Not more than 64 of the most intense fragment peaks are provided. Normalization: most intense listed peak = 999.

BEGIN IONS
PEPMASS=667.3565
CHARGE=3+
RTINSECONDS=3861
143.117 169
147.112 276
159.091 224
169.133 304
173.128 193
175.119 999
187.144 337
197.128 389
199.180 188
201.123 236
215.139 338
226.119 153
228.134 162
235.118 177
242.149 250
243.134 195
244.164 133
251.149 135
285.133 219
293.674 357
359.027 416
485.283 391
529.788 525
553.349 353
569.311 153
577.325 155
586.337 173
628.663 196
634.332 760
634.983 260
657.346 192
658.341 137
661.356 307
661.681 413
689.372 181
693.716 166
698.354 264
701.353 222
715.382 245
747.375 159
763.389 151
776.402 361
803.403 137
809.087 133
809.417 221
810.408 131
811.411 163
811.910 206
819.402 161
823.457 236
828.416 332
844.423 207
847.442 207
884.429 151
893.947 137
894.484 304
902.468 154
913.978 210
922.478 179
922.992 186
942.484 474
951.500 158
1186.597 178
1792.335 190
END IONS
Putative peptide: VPVFRPMDLMVEASPRR
ID confidence: 0.90
Lower-ranked matches: none
Modified residues: none; Formula: C88H146N26O23S2; Calculated monoisotopic mass: 1999.0496 Da; Share of listed intensity explained: 39%; Bonds covered: 7 of 16; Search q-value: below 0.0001; Protein match: Serine/threonine-protein phosphatase 2A 55 kDa regulatory subunit B alpha isoform (PPP2R2A, P63151); Protein positions: 154-170; Residues the ladder does not order: V1-P2, V3-R5, P6-D8, L9-M10, A13-R16
Interpreted peaks: 169.133 = a2 | 175.119 = y1 | 197.128 = b2 | 293.674 = y5(2+) | 529.788 = y9(2+) | 569.311 = y5-17 | 586.337 = y5 | 634.332 = b11-18(2+) | 661.356 = precursor-18(3+) | 661.681 = precursor-17(3+) | 698.354 = y6-17 | 701.353 = y12(2+) | 715.382 = y6 | 844.423 = y14-17(2+) | 893.947 = y15-17(2+) | 902.468 = y15(2+) | 942.484 = b8 | 1186.597 = b10

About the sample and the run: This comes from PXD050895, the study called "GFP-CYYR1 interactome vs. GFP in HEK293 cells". Species: Homo sapiens. Sample conditions: strain: HEK293; material: cell lysate; extract: GFP-Trap affinity pull-down. Protease used: trypsin. Data were collected with HCD fragmentation on Q Exactive HF-X.